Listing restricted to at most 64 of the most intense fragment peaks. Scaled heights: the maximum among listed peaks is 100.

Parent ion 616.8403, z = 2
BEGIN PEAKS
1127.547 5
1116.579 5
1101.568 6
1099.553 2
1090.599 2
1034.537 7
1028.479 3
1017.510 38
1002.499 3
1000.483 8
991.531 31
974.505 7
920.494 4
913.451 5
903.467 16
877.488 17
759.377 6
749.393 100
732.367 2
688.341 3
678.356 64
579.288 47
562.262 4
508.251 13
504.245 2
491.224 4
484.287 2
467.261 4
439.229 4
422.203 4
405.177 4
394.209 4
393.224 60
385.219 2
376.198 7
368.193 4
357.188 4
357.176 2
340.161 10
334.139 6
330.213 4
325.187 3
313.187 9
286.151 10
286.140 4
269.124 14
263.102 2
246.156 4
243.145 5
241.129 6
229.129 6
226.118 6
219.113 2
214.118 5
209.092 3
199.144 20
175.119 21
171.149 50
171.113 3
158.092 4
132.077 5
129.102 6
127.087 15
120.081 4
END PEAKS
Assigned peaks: y1 = 175.119; y2 = 246.156; y3 = 393.224; y4 = 508.251; y5 = 579.288; y6 = 678.356; y7 = 749.393; y8 = 920.494; y9 = 1034.537; b2 = 199.144; b3 = 313.187; b4 = 484.287; y1-NH3 = 158.092; y2-NH3 = 229.129; y3-NH3 = 376.198; y4-NH3 = 491.224; y5-NH3 = 562.262; y7-NH3 = 732.367; y8-NH3 = 903.467; y9-NH3 = 1017.510; y10-NH3 = 1116.579; b4-NH3 = 467.261; a2 = 171.149; int(AV) = 171.113; int(VN) = 214.118; int(FA) = 219.113; int(K[+43.0058]A) = 243.145; int(DF) = 263.102; int(VAD) = 286.140; int(NK[+43.0058]) = 286.151; int(ADF) = 334.139; int(AVAD) = 357.176; int(NK[+43.0058]A) = 357.188; int(VNK[+43.0058]) = 385.219; int(ADFA) = 405.177; Imm-F = 120.081
Sequences that fit:
1. VVNK[+43.0058]AVADFAR - highly likely
Mods: carbamylation on K4
Elemental formula: C54H89N17O16
Monoisotopic mass: 1231.6673 Da
Precursor mass error: -1.0 ppm
Share of listed intensity explained: 74%
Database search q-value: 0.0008
From protein: Antilipopolysaccharide factor 2 (O3P69_002060, E7CN59)
Location: 87-97
Stretches of unproven order: none

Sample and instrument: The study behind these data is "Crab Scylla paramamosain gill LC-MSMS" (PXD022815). The sample was sourced from Scylla paramamosain. Enzymatic digestion was performed using trypsin. Setup: Orbitrap Fusion Lumos, HCD.